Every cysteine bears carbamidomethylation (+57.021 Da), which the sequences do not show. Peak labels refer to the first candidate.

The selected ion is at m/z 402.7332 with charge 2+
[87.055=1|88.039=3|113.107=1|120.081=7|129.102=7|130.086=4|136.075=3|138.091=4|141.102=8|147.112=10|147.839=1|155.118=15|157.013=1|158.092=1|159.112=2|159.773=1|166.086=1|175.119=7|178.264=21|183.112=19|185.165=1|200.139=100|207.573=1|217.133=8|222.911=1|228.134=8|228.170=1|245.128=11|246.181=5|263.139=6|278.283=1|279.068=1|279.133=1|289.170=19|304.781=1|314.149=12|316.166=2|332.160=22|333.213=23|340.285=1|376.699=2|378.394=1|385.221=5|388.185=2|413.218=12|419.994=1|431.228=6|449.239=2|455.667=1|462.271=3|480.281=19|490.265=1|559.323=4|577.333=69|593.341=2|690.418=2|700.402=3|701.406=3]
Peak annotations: 147.112 y1 +K; 246.181 y2 +V; 333.213 y3 +S; 480.281 y4 +F; 577.333 y5 +P; 289.170 y5^2; 690.418 y6 +L; 228.134 b2 +NL; 129.102 y1-18; 130.086 y1-17; 228.170 y2-18; 462.271 y4-18; 559.323 y5-18; 87.055 a1; 200.139 a2; 217.133 int(PF-28); 245.128 int(PF); 314.149 int(PFS-18); 332.160 int(PFS); 431.228 int(PFSV); 120.081 imm F
Candidate: NLPFSVK
Confidence in the match: high, 99%
Mods: none
Calculated mass: 803.4541 Da
Matched intensity: 70%
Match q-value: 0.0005
Neutral mass: 803.452 Da

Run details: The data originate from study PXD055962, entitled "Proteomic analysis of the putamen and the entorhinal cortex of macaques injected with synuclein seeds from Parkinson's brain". The sample: organism: Papio (baboon). The digestion used trypsin. How were the spectra acquired? On Orbitrap Fusion Lumos, using HCD.